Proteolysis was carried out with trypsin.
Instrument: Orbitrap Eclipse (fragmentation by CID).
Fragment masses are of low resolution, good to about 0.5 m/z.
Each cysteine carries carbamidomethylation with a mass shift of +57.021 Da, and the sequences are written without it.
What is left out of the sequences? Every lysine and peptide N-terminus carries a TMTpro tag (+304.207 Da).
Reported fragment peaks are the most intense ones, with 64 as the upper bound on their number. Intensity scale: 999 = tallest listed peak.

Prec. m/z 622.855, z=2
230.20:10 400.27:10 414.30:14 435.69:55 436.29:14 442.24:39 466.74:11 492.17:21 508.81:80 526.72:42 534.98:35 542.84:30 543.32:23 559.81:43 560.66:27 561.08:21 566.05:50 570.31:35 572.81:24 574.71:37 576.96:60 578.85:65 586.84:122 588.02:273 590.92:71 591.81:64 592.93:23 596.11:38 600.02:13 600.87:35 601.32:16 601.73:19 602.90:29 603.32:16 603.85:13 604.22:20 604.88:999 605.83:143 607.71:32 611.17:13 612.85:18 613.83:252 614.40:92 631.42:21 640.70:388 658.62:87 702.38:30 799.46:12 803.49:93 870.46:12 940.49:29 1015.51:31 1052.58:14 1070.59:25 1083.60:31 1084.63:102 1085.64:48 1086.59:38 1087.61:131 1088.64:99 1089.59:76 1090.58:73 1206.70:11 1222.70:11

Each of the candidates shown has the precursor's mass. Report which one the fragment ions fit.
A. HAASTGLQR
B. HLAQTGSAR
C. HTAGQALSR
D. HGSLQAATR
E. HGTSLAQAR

HTAGQALSR, choice C. Match counts for b and y ions: 4 for A, 3 for B, 13 for C, 4 for D and 6 for E.

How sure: confident, 99%
Peak labels: 613.83 [p-H2O^2]; 803.49 [y8]; 442.24 [b1]; 702.38 [y7]; 1070.59 [b8]; 543.32 [b2]; 631.42 [y6]; 799.46 [b5]; 870.46 [b6]